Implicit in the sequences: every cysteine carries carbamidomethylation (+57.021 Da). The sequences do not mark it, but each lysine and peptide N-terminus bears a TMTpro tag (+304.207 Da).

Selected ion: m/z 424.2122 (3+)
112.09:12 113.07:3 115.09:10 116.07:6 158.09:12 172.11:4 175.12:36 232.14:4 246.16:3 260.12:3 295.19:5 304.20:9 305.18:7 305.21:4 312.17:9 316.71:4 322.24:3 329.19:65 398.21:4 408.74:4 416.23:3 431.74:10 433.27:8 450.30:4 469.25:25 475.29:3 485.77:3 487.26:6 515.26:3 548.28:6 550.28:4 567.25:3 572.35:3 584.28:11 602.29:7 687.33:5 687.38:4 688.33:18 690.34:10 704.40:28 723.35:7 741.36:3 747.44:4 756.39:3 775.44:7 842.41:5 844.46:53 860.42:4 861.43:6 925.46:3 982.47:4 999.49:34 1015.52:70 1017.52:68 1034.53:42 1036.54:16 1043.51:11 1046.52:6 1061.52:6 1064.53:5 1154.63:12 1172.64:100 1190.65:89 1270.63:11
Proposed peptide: QRDAS(ph)PGR
Certainty: confident, 99%
Alternative assignments: none close
Modified residues: phosphorylation on S5
Error: -0.3 ppm
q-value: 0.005
Organism: Rattus norvegicus
Observed mass: 1269.615 Da
Residues the ladder does not order: none
Annotated peaks: imm(R-NH3) 112.09; y1-NH3+ 158.09; y1+ 175.12; y2+ 232.14; b2++ 295.19; cleaved tag 305.21; y3-NH3+ 312.17; y3+ 329.19; y4-H3PO4+ 398.21; b1+ 433.27; y5-H3PO4+ 469.25; b2-NH3+ 572.35; y6-H3PO4+ 584.28; b3-NH3+ 687.38; b3+ 704.40; a4+ 747.44; b4+ 775.44; b5-H3PO4+ 844.46

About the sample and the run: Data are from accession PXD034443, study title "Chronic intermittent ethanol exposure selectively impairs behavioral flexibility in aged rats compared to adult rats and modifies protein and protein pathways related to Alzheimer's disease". The sample is from Rattus norvegicus. The sample: material: hippocampus; time: young adult (8 weeks old at start); extract: phosphopeptide enrichment; tmt mix: ethanol gavage and water gavage rats; fraction: 3. The proteins underwent trypsin digestion. Instrument | Q Exactive HF.